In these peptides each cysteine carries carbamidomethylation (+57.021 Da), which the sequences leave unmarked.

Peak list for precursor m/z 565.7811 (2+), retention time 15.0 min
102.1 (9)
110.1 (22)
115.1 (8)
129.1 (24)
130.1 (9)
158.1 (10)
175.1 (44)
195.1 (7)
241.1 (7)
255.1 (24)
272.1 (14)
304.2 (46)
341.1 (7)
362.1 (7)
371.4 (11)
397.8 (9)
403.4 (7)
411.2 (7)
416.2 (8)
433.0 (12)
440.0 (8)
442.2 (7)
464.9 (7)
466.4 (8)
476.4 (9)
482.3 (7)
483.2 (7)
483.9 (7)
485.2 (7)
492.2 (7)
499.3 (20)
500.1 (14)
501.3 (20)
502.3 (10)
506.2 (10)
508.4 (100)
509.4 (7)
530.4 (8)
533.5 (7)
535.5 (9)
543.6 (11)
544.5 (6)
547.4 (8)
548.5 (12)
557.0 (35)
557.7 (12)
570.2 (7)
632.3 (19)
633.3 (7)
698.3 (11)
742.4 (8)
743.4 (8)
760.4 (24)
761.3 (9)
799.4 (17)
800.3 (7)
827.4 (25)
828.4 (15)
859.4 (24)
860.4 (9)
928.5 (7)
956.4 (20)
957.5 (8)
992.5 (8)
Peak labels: 158.1 (y_1-NH3); 175.1 (y_1); 255.1 (b_2-NH3); 272.1 (b_2); 304.2 (y_2); 416.2 (y_3-NH3); 482.3 (b_4-NH3); 499.3 (b_4); 508.4 (y_8++); 557.0 (parent-H2O++); 570.2 (b_5); 632.3 (y_5); 633.3 (y_5 isotope); 698.3 (b_6); 742.4 (y_6-H2O); 760.4 (y_6); 761.3 (y_6 isotope); 799.4 (a_7); 827.4 (b_7); 828.4 (b_7 isotope); 859.4 (y_7); 860.4 (y_7 isotope); 928.5 (a_8); 956.4 (b_8); 957.5 (b_8 isotope)
Peptide: DRVQAQEER 99%
Protein match: Coronin-6 (Coro6, Q920M5)
Residues: 447-455
Organism: Mus musculus
Order not fixed by the main ion series: none

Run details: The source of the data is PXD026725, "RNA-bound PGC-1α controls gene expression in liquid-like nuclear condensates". The sample was sourced from Mus musculus. Digestion was done with trypsin. Fragment tolerance: 0.5 m/z.